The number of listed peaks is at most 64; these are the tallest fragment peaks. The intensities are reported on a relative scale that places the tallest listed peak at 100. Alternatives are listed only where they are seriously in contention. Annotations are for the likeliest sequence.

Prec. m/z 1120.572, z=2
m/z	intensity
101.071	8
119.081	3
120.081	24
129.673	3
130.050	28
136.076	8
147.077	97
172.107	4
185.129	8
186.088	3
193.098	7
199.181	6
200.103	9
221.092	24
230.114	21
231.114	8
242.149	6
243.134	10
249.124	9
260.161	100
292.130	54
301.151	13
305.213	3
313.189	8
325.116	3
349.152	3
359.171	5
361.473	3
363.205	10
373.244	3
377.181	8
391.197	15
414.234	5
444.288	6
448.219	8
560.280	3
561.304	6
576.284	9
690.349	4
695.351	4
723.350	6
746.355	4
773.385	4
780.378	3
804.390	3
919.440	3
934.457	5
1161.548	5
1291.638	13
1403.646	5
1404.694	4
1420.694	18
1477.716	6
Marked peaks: 147.077 (y(1)) | 260.161 (y(2)) | 373.244 (y(3)) | 444.288 (y(4)) | 221.092 (b(2)) | 292.130 (b(3)) | 391.197 (b(4)) | 448.219 (b(5)) | 576.284 (b(6)) | 723.350 (b(7)) | 1291.638 (b(12)) | 1420.694 (b(13)) | 130.050 (y(1)-NH3) | 242.149 (y(2)-H2O) | 243.134 (y(2)-NH3) | 1161.548 (b(11)-NH3) | 1403.646 (b(13)-NH3) | 193.098 (a(2)) | 363.205 (a(4)) | 695.351 (a(7)) | 172.107 (internal QA-CO) | 185.129 (internal AI) | 186.088 (internal GQ) | 200.103 (internal QA) | 230.114 (internal TQ) | 231.114 (internal FT-H2O) | 249.124 (internal FT) | 301.151 (internal TQA) | 313.189 (internal QAI) | 359.171 (internal FTQ-H2O) | 377.181 (internal FTQ) | 414.234 (internal TQAI) | 101.071 (immonium Q) | 120.081 (immonium F) | 136.076 (immonium Y)
Rank 1: GYAVGQFNLNNLEFTQAILQ
Confidence: 0.99
Also possible: none found
Intensity explained: 89%
Bonds covered: 12 of 19
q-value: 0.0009
Protein match: Probable fructose-bisphosphate aldolase (fbaA, P13243)
Protein positions: 17-36
Protein's organism: Bacillus subtilis
Specificity: one end was not made by the enzyme

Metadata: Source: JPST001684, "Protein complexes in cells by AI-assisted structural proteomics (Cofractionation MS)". Derived from Bacillus subtilis subsp. subtilis str. 168. Conditions of this sample: strain: 168. Peptides were generated by digestion with trypsin. Acquired on Q Exactive.